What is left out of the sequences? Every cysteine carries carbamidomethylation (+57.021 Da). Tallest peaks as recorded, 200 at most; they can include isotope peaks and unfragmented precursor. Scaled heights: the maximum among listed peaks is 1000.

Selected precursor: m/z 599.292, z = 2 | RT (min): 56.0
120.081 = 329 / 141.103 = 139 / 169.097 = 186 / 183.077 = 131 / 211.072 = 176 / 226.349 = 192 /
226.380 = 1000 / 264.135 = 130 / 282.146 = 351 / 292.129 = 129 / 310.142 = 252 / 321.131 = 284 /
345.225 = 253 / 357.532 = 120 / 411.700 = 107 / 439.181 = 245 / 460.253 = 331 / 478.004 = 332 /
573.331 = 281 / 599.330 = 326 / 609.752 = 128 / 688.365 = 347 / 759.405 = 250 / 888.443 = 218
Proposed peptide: DPPEDAEVVAR, tentative
Ions assigned:
  282.146 a3
  292.129 b3-H2O
  310.142 b3
  345.225 y3
  439.181 b4
  573.331 y5
  759.405 y7
  888.443 y8

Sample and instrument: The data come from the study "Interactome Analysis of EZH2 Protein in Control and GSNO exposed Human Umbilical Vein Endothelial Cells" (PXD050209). Source organism: Homo sapiens. Conditions of this sample: strain: HUVEC; material: endothelial cell lysate; extract: EZH2 immunoprecipitate. Enzyme used for proteolysis: trypsin. Run on Orbitrap Exploris 240, fragmented with HCD.